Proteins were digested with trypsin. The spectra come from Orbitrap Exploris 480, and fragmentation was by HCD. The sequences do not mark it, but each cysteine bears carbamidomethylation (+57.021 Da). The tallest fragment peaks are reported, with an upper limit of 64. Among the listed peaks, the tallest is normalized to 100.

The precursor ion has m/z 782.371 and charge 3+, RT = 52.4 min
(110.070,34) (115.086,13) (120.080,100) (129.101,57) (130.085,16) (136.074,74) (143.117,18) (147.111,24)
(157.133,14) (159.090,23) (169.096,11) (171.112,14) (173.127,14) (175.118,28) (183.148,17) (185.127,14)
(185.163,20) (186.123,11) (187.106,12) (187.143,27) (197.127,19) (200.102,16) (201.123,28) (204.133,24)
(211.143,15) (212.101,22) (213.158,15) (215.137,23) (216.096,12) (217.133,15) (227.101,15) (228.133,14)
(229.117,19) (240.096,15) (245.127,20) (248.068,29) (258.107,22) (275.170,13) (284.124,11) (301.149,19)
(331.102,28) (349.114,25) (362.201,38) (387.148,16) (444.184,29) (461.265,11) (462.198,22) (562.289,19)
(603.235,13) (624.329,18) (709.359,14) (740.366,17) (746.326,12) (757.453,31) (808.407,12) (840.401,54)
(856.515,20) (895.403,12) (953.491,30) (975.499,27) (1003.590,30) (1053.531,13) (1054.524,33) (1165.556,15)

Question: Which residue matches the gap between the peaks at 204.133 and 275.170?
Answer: The gap equals 71.037 and corresponds to alanine (A), which has a residue mass of 71.037.

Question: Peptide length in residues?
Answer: 22 residues.

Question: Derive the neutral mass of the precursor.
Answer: Multiplying (m/z − 1.00728) by 3 gives a neutral mass of 2344.091 Da.

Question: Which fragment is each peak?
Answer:
F immonium 120.080
y1-H2O+ 129.101
y1-NH3+ 130.085
Y immonium 136.074
y1+ 147.111
int IV-CO 185.163
y2-H2O+ 186.123
y2-NH3+ 187.106
int TI-CO 187.143
int TI-H2O 197.127
int AQ 200.102
y2+ 204.133
int IV 213.158
int TI 215.137
int SAG 216.096
int PF-CO 217.133
int PF 245.127
b2+ 248.068
y3+ 275.170
int AQT 301.149
b3-H2O+ 331.102
b3+ 349.114
y4+ 362.201
int VGDD 387.148
b4-H2O+ 444.184
y5+ 461.265
b4+ 462.198
y6+ 624.329
y14-H2O++ 740.366
y8+ 840.401
y9+ 953.491
y10+ 1054.524
y11-NH3+ 1165.556

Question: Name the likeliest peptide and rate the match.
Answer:
#1 SCTIVGDDPFAQTITDYVSAGK - 0.99

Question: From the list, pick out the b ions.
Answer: b2, b3 and b4.